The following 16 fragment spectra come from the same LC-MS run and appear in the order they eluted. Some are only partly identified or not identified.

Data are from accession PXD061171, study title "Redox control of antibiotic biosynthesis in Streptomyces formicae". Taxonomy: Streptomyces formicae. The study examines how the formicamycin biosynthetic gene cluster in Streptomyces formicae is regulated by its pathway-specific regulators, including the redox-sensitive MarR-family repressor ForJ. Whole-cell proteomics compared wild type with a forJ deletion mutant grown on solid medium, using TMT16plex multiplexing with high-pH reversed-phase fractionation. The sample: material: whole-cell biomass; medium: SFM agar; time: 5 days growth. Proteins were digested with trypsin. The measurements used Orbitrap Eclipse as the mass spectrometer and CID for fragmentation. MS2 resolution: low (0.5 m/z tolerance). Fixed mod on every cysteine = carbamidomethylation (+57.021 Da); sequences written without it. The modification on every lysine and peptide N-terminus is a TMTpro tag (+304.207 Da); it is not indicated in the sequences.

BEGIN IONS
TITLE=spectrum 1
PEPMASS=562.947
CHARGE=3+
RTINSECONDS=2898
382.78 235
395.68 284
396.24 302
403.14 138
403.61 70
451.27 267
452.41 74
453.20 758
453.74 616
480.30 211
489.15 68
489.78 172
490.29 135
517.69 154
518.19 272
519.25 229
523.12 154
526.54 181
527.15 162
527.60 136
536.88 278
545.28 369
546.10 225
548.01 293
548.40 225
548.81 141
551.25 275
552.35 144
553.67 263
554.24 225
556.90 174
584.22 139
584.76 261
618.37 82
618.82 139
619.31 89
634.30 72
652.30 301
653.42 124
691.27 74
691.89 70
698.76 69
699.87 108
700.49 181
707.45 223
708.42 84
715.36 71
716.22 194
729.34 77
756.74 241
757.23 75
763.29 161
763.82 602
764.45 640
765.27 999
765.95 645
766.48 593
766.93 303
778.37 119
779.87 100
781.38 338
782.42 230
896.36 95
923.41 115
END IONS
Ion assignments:
- 395.68: y6 2+
- 453.20: y7 2+
- 517.69: y8 2+ or b6-H2O 2+
- 556.90: parent-H2O 3+
- 584.22: b7 2+
- 652.30: b3
- 653.42: b3 M+1
- 699.87: b9 2+
- 781.38: b4
- 896.36: b5
Putative peptide: AFEEDRDACLR as its M+1 isotope
Certainty: secure
Elemental formula: C64[13C]7H113N19[15N]2O24S; Explained intensity: 17%; Neutral mass: 1685.819 Da (M+1 peak); Order not shown by the fragments: A1-E3, R6-D7, A8-C9, L10-R11

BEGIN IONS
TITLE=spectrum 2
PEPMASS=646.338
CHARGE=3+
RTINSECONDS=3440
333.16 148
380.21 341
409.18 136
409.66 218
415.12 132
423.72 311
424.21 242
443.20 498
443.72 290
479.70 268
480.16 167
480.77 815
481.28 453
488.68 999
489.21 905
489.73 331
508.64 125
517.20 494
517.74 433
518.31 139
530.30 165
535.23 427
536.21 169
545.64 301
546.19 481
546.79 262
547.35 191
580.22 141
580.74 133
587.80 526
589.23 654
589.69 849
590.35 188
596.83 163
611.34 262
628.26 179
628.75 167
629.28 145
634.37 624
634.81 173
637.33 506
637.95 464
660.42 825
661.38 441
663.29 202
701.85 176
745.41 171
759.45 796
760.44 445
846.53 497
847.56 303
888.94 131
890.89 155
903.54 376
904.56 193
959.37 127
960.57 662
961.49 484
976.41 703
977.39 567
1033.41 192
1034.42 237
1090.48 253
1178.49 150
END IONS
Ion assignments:
- 333.16: y3
- 479.70: y9-H2O 2+
- 488.68: y9 2+
- 517.20: y10 2+
- 535.23: y5
- 536.21: y5 M+1
- 546.19: y11 2+
- 580.22: y12-H2O 2+
- 589.69: y12 2+
- 637.33: b10 2+
- 660.42: b3
- 661.38: b3 M+1
- 663.29: y6
- 701.85: b11 2+
- 759.45: b4
- 760.44: b4 M+1
- 846.53: b5
- 847.56: b5 M+1
- 903.54: b6
- 904.56: b6 M+1
- 959.37: y9-NH3
- 960.57: b7
- 961.49: b7 M+1
- 976.41: y9
- 1033.41: y10
- 1090.48: y11
Putative peptide: ELIVSGGPDTQSDGTR as its M+1 isotope
Certainty: secure
Elemental formula: C74[13C]7H135N21[15N]2O31; Explained intensity: 49%; Neutral mass: 1935.992 Da (M+1 peak); Order not shown by the fragments: E1-I3, P8-T10, S12-D13, G14-R16

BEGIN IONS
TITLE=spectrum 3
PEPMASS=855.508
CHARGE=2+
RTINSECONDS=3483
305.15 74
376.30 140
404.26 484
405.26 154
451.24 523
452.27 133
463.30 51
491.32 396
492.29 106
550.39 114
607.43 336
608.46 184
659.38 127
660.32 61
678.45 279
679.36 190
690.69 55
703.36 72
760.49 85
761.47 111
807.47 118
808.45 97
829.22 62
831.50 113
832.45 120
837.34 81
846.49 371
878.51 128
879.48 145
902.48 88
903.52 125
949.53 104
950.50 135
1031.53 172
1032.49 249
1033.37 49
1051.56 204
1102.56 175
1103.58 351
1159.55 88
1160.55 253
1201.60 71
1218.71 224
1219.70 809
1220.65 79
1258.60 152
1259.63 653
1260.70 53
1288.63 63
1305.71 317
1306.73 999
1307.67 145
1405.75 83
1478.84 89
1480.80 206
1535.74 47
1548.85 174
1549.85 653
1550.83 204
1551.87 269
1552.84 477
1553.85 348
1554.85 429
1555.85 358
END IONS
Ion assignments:
- 376.30: a1
- 404.26: b1
- 405.26: b1 M+1
- 451.24: y1
- 452.27: y1 M+1
- 463.30: a2
- 491.32: b2
- 492.29: b2 M+1
- 550.39: y2
- 607.43: y3
- 659.38: b4
- 660.32: b4 M+1
- 678.45: y4
- 760.49: b5
- 807.47: y5
- 831.50: b6
- 846.49: parent-H2O 2+
- 878.51: y6
- 902.48: b7
- 949.53: y7
- 1031.53: b8
- 1102.56: b9
- 1159.55: b10
- 1201.60: y10-NH3
- 1218.71: y10
- 1258.60: b11
- 1288.63: y11-NH3
- 1305.71: y11
Putative peptide: VSPATAAEAGVK as its M+1 isotope
Certainty: secure
Elemental formula: C63[13C]14H131N15[15N]4O23; Explained intensity: 37%; Neutral mass: 1709.001 Da (M+1 peak); Order not shown by the fragments: P3-A4

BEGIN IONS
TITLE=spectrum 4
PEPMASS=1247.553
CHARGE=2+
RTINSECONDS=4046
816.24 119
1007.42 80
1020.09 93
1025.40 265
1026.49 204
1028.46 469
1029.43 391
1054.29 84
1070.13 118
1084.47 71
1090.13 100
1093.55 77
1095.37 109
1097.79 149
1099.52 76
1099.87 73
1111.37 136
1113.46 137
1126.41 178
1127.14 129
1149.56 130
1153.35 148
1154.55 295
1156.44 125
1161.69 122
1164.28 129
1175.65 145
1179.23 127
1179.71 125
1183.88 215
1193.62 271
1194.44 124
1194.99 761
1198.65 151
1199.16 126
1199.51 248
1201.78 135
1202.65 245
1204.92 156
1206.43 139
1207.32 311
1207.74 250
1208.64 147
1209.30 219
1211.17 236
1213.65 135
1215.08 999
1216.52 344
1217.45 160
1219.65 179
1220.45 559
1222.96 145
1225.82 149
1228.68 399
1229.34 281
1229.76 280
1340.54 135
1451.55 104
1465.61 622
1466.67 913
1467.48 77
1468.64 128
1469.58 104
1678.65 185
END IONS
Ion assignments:
- 816.24: y7
- 1007.42: b5-H2O
- 1025.40: b5
- 1026.49: b5 M+1
- 1028.46: y9
- 1029.43: y9 M+1
- 1126.41: a6 or y10-NH3
- 1154.55: b6
- 1465.61: b9
- 1468.64: y13
- 1469.58: y13 M+1
Putative peptide: CWVCDEPVDPDESVNDPR as its M+1 isotope
Certainty: uncertain
Neutral mass: 2493.091 Da (M+1 peak)

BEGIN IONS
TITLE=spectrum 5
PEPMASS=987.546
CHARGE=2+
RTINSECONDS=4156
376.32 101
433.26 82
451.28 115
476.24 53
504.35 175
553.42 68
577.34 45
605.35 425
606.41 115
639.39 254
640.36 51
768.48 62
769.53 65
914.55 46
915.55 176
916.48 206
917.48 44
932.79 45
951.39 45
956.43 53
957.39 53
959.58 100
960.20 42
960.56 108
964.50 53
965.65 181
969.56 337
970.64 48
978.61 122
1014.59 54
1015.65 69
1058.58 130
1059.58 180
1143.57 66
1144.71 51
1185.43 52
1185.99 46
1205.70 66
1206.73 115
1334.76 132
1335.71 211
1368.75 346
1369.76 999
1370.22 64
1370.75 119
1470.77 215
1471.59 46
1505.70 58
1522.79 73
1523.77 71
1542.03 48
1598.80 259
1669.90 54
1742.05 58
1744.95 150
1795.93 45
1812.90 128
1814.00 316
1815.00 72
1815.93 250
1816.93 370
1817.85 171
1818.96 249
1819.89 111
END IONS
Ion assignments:
- 376.32: b1
- 433.26: b2
- 451.28: y1
- 476.24: a3
- 504.35: b3
- 577.34: a4
- 605.35: b4
- 606.41: b4 M+1
- 639.39: y3
- 640.36: y3 M+1
- 768.48: y4
- 915.55: y5
- 959.58: b7
- 1014.59: y6
- 1058.58: b8
- 1143.57: y7
- 1144.71: y7 M+1
- 1205.70: b9
- 1334.76: b10
- 1368.75: y9
- 1505.70: b12-NH3
Putative peptide: AGATPQEVFESTK as its M+1 isotope
Certainty: secure
Elemental formula: C75[13C]14H143N17[15N]4O28; Explained intensity: 30%; Neutral mass: 1973.077 Da (M+1 peak); Order not shown by the fragments: P5-Q6, S11-T12

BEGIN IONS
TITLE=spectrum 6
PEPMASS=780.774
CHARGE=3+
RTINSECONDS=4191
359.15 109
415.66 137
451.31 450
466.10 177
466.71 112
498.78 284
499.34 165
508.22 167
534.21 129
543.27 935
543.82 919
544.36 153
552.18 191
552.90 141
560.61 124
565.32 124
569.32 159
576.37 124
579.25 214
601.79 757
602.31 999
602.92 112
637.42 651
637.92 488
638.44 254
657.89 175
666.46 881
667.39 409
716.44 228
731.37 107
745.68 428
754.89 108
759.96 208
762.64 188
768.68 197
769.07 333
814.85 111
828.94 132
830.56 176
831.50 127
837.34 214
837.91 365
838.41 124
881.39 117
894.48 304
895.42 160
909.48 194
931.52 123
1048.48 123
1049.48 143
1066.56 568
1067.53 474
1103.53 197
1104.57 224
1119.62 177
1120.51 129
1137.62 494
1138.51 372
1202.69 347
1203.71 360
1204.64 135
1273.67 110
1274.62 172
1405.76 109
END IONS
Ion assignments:
- 451.31: y1
- 543.82: b8-H2O 2+
- 552.90: b8 2+
- 569.32: y8 2+
- 576.37: a3
- 579.25: y2
- 602.31: b9 2+
- 637.92: b10 2+
- 666.46: y3
- 667.39: y3 M+1
- 828.94: b14-H2O 2+
- 837.91: b14 2+
- 881.39: b15 2+
- 894.48: y5
- 895.42: y5 M+1
- 1066.56: y7
- 1067.53: y7 M+1
- 1104.57: b8
- 1119.62: y8-H2O
- 1120.51: y8-H2O M+1
- 1137.62: y8
- 1138.51: y8 M+1
- 1203.71: b9
- 1204.64: b9 M+1
- 1274.62: b10
Putative peptide: DIAQVTTAVAN[+0.9840]GDLSQK
Certainty: probable
Elemental formula: C88[13C]14H172N22[15N]4O35; Explained intensity: 51%; Neutral mass: 2339.300 Da; Order not shown by the fragments: D1-A8, N11-G12, D13-L14

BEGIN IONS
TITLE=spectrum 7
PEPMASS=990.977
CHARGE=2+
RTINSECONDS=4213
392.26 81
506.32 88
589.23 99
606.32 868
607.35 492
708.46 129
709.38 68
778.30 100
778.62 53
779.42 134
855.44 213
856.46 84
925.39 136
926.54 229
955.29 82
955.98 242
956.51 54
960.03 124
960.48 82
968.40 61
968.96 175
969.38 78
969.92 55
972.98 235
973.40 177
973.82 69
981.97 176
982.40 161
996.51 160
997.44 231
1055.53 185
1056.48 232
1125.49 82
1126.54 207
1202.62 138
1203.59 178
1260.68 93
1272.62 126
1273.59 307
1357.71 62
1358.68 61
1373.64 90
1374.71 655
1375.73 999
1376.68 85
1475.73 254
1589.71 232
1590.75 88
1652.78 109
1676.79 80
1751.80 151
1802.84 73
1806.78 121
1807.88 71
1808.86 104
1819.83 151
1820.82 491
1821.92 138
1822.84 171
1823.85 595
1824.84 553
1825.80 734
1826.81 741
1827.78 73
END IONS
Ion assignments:
- 392.26: b1
- 506.32: b2
- 589.23: y5-NH3 or b3-H2O
- 606.32: y5
- 708.46: b4
- 709.38: b4 M+1
- 778.30: y7
- 855.44: b5
- 856.46: b5 M+1
- 925.39: y8
- 996.51: y9
- 1055.53: b7
- 1125.49: y10
- 1202.62: b8
- 1272.62: y11
- 1357.71: b10-NH3
- 1358.68: b10-NH3 M+1
- 1373.64: y12
- 1374.71: b10
Putative peptide: SNTTFEAFGDYNGPR as its M+1 isotope
Certainty: probable
Elemental formula: C81[13C]7H127N21[15N]2O29; Explained intensity: 26%; Neutral mass: 1979.939 Da (M+1 peak); Order not shown by the fragments: G9-D10, Y11-R15

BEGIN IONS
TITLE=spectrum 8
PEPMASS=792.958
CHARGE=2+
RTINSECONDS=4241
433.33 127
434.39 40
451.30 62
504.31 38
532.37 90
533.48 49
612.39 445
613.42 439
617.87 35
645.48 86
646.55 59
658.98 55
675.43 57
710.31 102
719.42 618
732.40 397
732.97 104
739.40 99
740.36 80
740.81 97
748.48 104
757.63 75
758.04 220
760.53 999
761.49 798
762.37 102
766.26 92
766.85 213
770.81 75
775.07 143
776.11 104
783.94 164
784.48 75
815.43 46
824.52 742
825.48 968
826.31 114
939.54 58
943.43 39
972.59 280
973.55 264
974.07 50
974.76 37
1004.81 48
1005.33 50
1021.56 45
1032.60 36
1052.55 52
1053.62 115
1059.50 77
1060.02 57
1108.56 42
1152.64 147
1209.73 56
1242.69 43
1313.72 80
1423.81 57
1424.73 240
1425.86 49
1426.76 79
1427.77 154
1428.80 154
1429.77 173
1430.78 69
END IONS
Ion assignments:
- 433.33: b1
- 434.39: b1 M+1
- 504.31: a2
- 532.37: b2
- 612.39: y6
- 645.48: b3
- 760.53: b4
- 824.52: y8
- 939.54: y9
- 972.59: b6
- 1052.55: y10
Putative peptide: QVIDPDGVLAPR as its M+1 isotope
Certainty: outside chance
Neutral mass: 1583.901 Da (M+1 peak)

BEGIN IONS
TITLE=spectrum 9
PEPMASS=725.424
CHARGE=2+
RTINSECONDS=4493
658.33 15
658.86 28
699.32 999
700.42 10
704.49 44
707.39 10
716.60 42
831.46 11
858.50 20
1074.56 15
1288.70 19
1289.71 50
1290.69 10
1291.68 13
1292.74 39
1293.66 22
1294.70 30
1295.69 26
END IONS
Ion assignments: no assignments
Putative peptide: ANEAVAILTSR as its M+1 isotope
Certainty: uncertain
Neutral mass: 1448.833 Da (M+1 peak)

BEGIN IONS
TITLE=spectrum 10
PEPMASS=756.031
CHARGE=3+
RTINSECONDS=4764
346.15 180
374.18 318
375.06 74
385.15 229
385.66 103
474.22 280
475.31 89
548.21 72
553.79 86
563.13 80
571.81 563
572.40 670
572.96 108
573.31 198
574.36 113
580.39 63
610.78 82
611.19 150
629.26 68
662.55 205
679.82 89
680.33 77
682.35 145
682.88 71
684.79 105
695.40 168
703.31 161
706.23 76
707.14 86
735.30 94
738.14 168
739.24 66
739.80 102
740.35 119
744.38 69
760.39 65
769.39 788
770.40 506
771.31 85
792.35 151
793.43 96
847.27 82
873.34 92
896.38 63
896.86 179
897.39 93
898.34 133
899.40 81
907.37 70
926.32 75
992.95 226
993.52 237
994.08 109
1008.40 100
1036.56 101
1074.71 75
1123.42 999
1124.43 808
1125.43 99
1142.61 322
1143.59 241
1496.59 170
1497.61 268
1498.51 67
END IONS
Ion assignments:
- 346.15: y3
- 385.15: y7 2+
- 474.22: y4
- 475.31: y4 M+1
- 571.81: y10 2+
- 573.31: y5
- 611.19: b8 2+
- 629.26: y11 2+
- 679.82: y12 2+
- 684.79: b9 2+
- 739.80: b10-H2O 2+
- 769.39: y7
- 770.40: y7 M+1
- 792.35: b4
- 793.43: b4 M+1
- 847.27: b12 2+
- 896.86: b13 2+
- 898.34: y8
- 899.40: y8 M+1
- 907.37: b5
- 1008.40: b6
- 1123.42: b7
- 1124.43: b7 M+1
- 1142.61: y10
- 1143.59: y10 M+1
- 1496.59: b10
Putative peptide: EDGWDTDPFEPVVQGNR as its M+1 isotope
Certainty: secure
Elemental formula: C93[13C]7H146N24[15N]2O34; Explained intensity: 58%; Neutral mass: 2265.071 Da (M+1 peak); Order not shown by the fragments: E1-W4, P11-V12, G15-R17

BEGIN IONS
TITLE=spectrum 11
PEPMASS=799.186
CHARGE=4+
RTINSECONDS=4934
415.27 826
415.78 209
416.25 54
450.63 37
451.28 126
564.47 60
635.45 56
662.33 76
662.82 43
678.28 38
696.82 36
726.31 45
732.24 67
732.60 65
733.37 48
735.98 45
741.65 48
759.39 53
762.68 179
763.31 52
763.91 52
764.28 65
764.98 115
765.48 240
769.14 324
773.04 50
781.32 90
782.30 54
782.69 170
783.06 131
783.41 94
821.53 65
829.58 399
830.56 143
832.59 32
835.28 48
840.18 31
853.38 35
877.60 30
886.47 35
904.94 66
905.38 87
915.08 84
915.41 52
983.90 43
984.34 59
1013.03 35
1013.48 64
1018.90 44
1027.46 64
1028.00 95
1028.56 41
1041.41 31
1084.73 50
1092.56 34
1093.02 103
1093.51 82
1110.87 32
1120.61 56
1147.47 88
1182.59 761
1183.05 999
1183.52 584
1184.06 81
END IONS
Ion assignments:
- 415.27: y5 2+
- 451.28: y1
- 564.47: y2
- 635.45: y3
- 781.32: b4
- 782.30: b4 M+1
- 829.58: y5
- 830.56: y5 M+1
- 905.38: b13 2+
- 983.90: b15 2+
- 1013.48: y17 2+
- 1028.00: b16 2+
- 1183.05: b20 2+
Putative peptide: ELSFTVGERPSDWGTSPAAAPPALK as its M+1 isotope
Certainty: secure
Elemental formula: C132[13C]14H228N32[15N]4O43; Explained intensity: 38%; Neutral mass: 3192.715 Da (M+1 peak); Order not shown by the fragments: E1-F4, T5-E8, R9-W13, G14-T15, P17-A20

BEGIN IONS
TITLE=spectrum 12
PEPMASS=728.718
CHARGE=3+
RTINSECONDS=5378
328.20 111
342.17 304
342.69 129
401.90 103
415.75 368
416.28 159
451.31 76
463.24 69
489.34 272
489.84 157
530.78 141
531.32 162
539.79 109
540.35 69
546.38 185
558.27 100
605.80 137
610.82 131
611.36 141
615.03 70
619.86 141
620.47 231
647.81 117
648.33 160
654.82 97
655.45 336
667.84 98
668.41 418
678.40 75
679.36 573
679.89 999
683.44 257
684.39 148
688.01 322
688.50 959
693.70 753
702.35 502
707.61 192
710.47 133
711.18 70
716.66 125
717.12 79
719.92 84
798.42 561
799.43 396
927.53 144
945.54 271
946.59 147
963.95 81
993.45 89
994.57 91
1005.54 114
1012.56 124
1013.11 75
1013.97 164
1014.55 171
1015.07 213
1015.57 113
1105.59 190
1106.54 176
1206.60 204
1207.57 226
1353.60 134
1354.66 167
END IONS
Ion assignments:
- 342.17: b4 2+
- 415.75: b5 2+
- 489.34: b2
- 539.79: b7 2+
- 546.38: b3
- 610.82: b8-H2O 2+
- 619.86: b8 2+
- 655.45: a4
- 668.41: y11-H2O 2+
- 683.44: b4
- 693.70: b9 2+
- 798.42: y7
- 945.54: y8
- 946.59: y8 M+1
- 1105.59: y9
- 1206.60: y10
- 1353.60: y11
Putative peptide: LAGHFFTCFPQLEGVR as its M+1 isotope
Certainty: secure
Elemental formula: C95[13C]7H152N24[15N]2O25S; Explained intensity: 35%; Neutral mass: 2183.132 Da (M+1 peak); Order not shown by the fragments: L1-A2, P10-R16

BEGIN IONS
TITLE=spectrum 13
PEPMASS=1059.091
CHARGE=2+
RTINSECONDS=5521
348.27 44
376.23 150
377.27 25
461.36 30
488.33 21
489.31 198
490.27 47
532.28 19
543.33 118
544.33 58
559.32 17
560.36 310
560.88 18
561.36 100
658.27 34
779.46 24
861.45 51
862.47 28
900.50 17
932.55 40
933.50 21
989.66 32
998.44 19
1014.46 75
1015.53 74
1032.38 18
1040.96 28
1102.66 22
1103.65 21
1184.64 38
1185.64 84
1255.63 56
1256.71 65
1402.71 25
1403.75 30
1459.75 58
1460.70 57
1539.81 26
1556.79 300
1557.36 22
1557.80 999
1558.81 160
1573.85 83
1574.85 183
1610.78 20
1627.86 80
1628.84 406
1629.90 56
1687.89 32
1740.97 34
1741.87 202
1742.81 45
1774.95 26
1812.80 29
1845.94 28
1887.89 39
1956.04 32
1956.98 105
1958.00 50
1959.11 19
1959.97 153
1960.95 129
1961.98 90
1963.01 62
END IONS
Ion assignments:
- 348.27: a1
- 376.23: b1
- 377.27: b1 M+1
- 461.36: a2
- 489.31: b2
- 490.27: b2 M+1
- 543.33: y5
- 560.36: b3
- 658.27: y6
- 779.46: y15 2+
- 861.45: b6
- 862.47: b6 M+1
- 900.50: y8
- 932.55: b7
- 933.50: b7 M+1
- 989.66: b8
- 998.44: y9-NH3
- 1102.66: b9
- 1185.64: y11
- 1256.71: y12
- 1403.75: y13
- 1459.75: b12
- 1539.81: y15-H2O
- 1556.79: b13-H2O
- 1557.80: y15
- 1558.81: y15 M+1
- 1574.85: b13
- 1610.78: y16-H2O
- 1628.84: y16
- 1629.90: y16 M+1
- 1687.89: b14
- 1741.87: y17
- 1742.81: y17 M+1
- 1774.95: b15
- 1845.94: b16
Putative peptide: AIAPGFAGIN[+0.9840]LEDISAPR
Certainty: probable
Lower-ranked matches: AIAPGFAGINLEDISAPR as its M+1 isotope [outside chance]
The extra dalton could be deamidation or an isotope peak.
Elemental formula: C89[13C]7H154N22[15N]2O29; Explained intensity: 72%; Neutral mass: 2116.167 Da; Order not shown by the fragments: P4-G5, L11-E12, P17-R18

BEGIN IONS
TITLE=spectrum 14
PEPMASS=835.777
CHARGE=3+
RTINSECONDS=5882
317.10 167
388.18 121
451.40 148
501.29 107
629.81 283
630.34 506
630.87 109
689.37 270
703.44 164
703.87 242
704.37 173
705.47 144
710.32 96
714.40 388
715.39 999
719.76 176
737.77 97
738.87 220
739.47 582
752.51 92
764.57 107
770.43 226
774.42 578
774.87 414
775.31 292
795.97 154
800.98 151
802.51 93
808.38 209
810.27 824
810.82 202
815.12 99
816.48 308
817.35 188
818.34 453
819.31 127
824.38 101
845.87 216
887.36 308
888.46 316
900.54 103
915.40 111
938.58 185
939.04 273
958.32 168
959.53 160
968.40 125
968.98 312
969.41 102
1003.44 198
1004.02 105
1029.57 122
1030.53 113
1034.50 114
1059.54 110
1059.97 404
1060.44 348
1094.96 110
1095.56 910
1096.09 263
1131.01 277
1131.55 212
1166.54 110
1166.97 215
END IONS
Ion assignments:
- 317.10: y3
- 388.18: y4
- 501.29: y5
- 630.34: y6
- 703.44: b12 2+
- 704.37: b5
- 738.87: b13 2+
- 774.42: b14 2+
- 810.27: b15 2+
- 816.48: y8
- 817.35: y8 M+1
- 887.36: y9
- 900.54: b7
- 938.58: b18 2+
- 958.32: y10 or y21 2+
- 1029.57: y11
- 1059.97: b20 2+
- 1095.56: b21 2+
Putative peptide: ALTGGPVSAEAFAAAADAELAAAR
Certainty: probable
Elemental formula: C103[13C]7H178N28[15N]2O36; Explained intensity: 36%; Neutral mass: 2504.309 Da; Order not shown by the fragments: A1-G5, P6-V7, S8-F12, D17-A18, A22-R24

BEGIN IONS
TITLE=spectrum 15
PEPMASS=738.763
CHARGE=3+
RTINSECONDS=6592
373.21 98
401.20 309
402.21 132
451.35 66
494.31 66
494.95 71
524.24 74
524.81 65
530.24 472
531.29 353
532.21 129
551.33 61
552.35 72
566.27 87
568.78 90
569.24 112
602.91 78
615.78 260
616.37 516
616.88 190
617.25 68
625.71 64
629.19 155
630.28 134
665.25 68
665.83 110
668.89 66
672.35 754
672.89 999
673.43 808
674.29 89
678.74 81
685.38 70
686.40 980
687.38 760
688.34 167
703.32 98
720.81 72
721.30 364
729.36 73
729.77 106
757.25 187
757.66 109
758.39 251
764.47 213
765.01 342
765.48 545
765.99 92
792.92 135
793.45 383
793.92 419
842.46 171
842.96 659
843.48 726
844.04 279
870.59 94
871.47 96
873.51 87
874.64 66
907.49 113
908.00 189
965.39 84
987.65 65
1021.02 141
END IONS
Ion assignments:
- 401.20: y3
- 530.24: y4
- 616.37: b8 2+
- 629.19: y5
- 672.89: b9 2+
- 686.40: y6
- 757.25: y7
- 764.47: b11 2+
- 793.45: b12 2+
- 842.96: b13 2+
- 870.59: y8
- 873.51: b5
- 907.49: b14 2+
Putative peptide: LLTLQLDELIAGVEPER as its M+1 isotope
Certainty: probable
Elemental formula: C93[13C]7H170N22[15N]2O31; Explained intensity: 35%; Neutral mass: 2213.267 Da (M+1 peak); Order not shown by the fragments: L1-Q5, L6-E8, P15-R17

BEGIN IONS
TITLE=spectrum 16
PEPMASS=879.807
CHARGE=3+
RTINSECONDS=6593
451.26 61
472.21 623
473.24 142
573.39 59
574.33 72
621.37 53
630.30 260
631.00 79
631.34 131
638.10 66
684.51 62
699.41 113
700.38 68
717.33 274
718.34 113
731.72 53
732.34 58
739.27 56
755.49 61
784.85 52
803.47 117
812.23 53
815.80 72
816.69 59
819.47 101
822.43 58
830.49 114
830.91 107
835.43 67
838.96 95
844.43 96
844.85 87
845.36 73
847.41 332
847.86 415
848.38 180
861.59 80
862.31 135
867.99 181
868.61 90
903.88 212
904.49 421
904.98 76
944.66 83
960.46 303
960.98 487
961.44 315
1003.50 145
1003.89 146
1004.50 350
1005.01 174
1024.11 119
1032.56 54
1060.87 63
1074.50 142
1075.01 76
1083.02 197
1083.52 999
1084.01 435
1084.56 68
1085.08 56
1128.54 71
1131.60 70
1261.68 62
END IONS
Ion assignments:
- 472.21: y4
- 473.24: y4 M+1
- 573.39: y5
- 630.30: y6
- 699.41: y7-H2O
- 717.33: y7
- 718.34: y7 M+1
- 803.47: b4
- 830.49: y8
- 847.86: b13 2+
- 903.88: b14 2+
- 904.49: b5
- 960.98: b15 2+
- 1003.50: b6
- 1004.50: b16 2+
- 1083.52: b18 2+
- 1128.54: y11
Putative peptide: AQWLTVGAEFTNALLSGTPEAR as its M+1 isotope
Certainty: secure
Elemental formula: C112[13C]7H187N29[15N]2O36; Explained intensity: 49%; Neutral mass: 2636.399 Da (M+1 peak); Order not shown by the fragments: A1-L4, G7-T11, N12-A13, P19-R22